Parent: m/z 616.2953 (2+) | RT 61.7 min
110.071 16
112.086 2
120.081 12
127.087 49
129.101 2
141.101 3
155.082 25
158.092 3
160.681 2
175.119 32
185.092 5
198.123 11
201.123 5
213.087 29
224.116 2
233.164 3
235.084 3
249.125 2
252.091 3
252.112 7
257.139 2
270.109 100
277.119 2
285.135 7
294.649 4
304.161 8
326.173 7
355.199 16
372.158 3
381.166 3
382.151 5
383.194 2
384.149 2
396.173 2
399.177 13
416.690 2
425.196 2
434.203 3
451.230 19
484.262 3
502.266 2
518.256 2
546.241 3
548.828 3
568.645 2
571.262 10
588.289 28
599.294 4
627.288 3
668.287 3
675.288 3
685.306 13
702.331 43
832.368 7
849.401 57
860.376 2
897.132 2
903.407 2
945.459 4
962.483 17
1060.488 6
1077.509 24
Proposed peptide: GPDLFNHFER (prob. 99%)
PTMs: none | Molecular formula: C56H78N16O16 | Error: -1.7 ppm | Order not shown by the fragments: G1-P2
Fragment assignments: b3 at 270.11, y6 at 849.40, a2 at 127.09, y5 at 702.33, y1 at 175.12, internal-PD at 213.09, y4 at 588.29, b2 at 155.08, y8 at 1077.51, y3 at 451.23, y7 at 962.48, a4 at 355.20, immonium H at 110.07, internal-FNH at 399.18, y5-NH3 at 685.31, immonium F at 120.08, y4-NH3 at 571.26, y2 at 304.16, internal-PDL at 326.17, y6-NH3 at 832.37, internal-HF at 285.14, y8-NH3 at 1060.49, internal-PD-CO at 185.09, y7-NH3 at 945.46, y3-NH3 at 434.20, y1-NH3 at 158.09, y6-NH3^2 at 416.69, b4 at 383.19, immonium R-NH3 at 112.09, internal-HF-CO at 257.14, internal-FE-CO at 249.13, internal-FE at 277.12

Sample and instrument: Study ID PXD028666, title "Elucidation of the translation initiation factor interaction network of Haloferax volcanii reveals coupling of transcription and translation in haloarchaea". The sample was sourced from Haloferax volcanii. The sample: material: cytoplasmic extract, nickel affinity eluate; extract: His6-tag co-affinity isolation, tryptic digest. Digestion was done with trypsin. Peptides were fragmented with HCD and the spectra were recorded on LTQ Orbitrap Velos.